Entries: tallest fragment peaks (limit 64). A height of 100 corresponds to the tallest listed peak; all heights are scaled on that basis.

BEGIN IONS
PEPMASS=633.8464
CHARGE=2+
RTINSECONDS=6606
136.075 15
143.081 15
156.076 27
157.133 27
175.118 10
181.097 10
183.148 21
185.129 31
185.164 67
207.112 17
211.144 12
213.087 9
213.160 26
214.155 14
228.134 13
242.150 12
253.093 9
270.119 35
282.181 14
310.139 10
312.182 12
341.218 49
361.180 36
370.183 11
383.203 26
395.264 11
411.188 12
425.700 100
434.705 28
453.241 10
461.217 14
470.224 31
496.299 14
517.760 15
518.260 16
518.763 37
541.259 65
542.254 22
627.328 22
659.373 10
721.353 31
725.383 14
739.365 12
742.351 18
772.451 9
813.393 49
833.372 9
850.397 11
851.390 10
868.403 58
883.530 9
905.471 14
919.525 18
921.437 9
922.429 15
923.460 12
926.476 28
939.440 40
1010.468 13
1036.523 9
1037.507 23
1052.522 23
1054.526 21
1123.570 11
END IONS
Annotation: 156.076 y1, 185.164 a2, 213.160 b2, 253.093 y2-NH3, 270.119 y2, 341.218 b3, 383.203 y3, 518.763 y9-H2O²⁺, 627.328 y5, 742.351 y6, 813.393 y7, 926.476 y8, 1036.523 y9-H2O, 1037.507 y9-NH3, 1054.526 y9
Candidate sequences:
1. LVQLADMLLNH (99%)
Modified residues: none | Theoretical neutral mass: 1265.6802 Da | Precursor error: -1.5 ppm | Bond coverage: 8 of 10 | Specificity: one end was not made by the enzyme | Order not shown by the fragments: L1-V2, M7-L8

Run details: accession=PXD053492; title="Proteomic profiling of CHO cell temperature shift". In terms of species, the sample is from Cricetulus griseus. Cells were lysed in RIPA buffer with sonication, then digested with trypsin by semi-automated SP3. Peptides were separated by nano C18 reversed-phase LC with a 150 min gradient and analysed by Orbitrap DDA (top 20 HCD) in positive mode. Cleaved with trypsin. The spectra come from Orbitrap Eclipse, and fragmentation was by HCD.